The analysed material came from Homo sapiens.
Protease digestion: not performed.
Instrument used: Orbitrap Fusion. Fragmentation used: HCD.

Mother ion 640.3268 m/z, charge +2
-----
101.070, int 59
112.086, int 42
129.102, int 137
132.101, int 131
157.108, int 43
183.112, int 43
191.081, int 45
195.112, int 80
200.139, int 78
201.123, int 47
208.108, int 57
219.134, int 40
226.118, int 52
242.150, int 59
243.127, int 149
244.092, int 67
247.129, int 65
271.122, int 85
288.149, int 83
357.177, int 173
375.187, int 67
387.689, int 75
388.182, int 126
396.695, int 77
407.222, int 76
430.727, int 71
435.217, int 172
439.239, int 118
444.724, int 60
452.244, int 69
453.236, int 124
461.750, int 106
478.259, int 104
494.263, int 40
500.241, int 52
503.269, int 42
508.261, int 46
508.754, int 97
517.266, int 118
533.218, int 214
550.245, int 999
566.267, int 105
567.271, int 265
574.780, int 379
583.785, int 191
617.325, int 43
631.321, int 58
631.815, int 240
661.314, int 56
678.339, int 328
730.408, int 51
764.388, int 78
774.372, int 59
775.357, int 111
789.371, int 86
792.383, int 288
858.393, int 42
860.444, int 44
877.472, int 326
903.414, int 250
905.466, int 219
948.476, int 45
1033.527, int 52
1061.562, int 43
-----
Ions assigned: {"101.070": "Q immonium", "112.086": "R-17 immonium", "132.101": "y1", "242.150": "internal LQ", "244.092": "internal QD", "247.129": "y2", "271.122": "b2-17", "288.149": "b2", "357.177": "y3-18", "375.187": "y3", "387.689": "b6-18(2+)", "388.182": "b6-17(2+)", "396.695": "b6(2+)", "407.222": "a3", "435.217": "b3", "444.724": "b7-17(2+)", "453.236": "b7(2+)", "508.261": "b8-18(2+)", "508.754": "b8-17(2+)", "517.266": "b8(2+)", "533.218": "b4-17", "550.245": "b4", "566.267": "b9-17(2+)", "574.780": "b9(2+)", "631.321": "precursor-18(2+)", "631.815": "precursor-17(2+)", "661.314": "b5-17", "678.339": "b5", "730.408": "y6", "764.388": "a6", "774.372": "b6-18", "775.357": "b6-17", "792.383": "b6", "877.472": "a7", "905.466": "b7", "1033.527": "b8"}
Possible identities:
1. RMFDKNLQDL (0.99)
Formula: C55H90N16O17S
Calculated monoisotopic mass: 1278.6391 Da
Protein: AP-3 complex subunit delta-1 (AP3D1, O14617)
Location: 12-21